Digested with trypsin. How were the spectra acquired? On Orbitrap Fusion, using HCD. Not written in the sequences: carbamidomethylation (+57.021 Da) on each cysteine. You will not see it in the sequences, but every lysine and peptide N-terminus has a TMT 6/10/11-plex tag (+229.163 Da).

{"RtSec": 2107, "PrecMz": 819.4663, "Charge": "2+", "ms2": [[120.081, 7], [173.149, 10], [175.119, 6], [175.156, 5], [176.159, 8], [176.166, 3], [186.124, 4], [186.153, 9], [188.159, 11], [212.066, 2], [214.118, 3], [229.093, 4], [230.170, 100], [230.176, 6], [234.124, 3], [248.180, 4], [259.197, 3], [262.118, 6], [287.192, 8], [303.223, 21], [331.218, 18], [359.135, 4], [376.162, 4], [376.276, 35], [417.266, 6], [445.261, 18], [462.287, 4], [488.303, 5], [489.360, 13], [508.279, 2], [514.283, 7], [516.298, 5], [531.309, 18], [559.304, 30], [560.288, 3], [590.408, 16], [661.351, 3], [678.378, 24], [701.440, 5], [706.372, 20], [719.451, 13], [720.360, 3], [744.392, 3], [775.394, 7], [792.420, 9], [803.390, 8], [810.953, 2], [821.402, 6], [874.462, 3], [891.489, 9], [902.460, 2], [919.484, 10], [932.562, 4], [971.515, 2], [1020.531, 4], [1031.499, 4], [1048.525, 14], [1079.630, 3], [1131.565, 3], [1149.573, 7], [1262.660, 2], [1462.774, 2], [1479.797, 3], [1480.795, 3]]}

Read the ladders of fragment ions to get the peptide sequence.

Precursor m/z = 819.4663, charge = 2+, neutral mass = 1636.918 Da.

y series read C-terminus first; origin at water plus a proton (19.018):
y1 376.276: +357.258 = K(+229.16)
y2 489.360: +113.084 = L/I
y3 590.408: +101.048 = T
y4 719.451: +129.043 = E
y6 932.562: +213.111 = a gap that could be G + R, or N + V
y7 1079.630: +147.068 = F
From the last y ion up to MH+: 558.30 = residues left unassigned

b ions read from the N-terminal end; the starting point is a proton (1.007):
b1 331.218: +330.211 = T with the terminal +229.16
b2 445.261: +114.043 = N
b3 559.304: +114.043 = N
b4 706.372: +147.068 = F
b6 919.484: +213.112 = a gap that could be G + R, or N + V
b7 1048.525: +129.041 = E
b8 1149.573: +101.048 = T
b9 1262.660: +113.087 = L/I
The gap from the last b ion to the whole peptide (MH+, less water) is 357.25, which corresponds to K(+229.16)

That gives TNNF[213.112 Da]ETLK; these steps do not settle the rest. L = Leu or Ile.

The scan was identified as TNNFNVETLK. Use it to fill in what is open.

The gap of 213.112 is NV, calculated 213.111.
Total: 1636.919 Da calculated, 1636.918 Da from the precursor.

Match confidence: 0.99
Labelled peaks:
- y1, 376.276
- y2, 489.360
- y3, 590.408
- y4, 719.451
- y6, 932.562
- y7, 1079.630
- b1, 331.218
- b2, 445.261
- b3, 559.304
- b4, 706.372
- b6, 919.484
- b7, 1048.525
- b8, 1149.573
- b9, 1262.660
- y4-H2O, 701.440
- b5-NH3, 803.390
- b6-NH3, 902.460
- b7-NH3, 1031.499
- b8-H2O, 1131.565
- a1, 303.223
- a2, 417.266
- a3, 531.309
- a4, 678.378
- a6, 891.489
- a7, 1020.531
- precursor-NH3(2+), 810.953
- int. NV-CO, 186.124
- int. NV, 214.118
- int. NN, 229.093
- int. NF-CO, 234.124
- int. NF, 262.118
- int. NNF, 376.162
- immonium F, 120.081
- intact tag, 230.170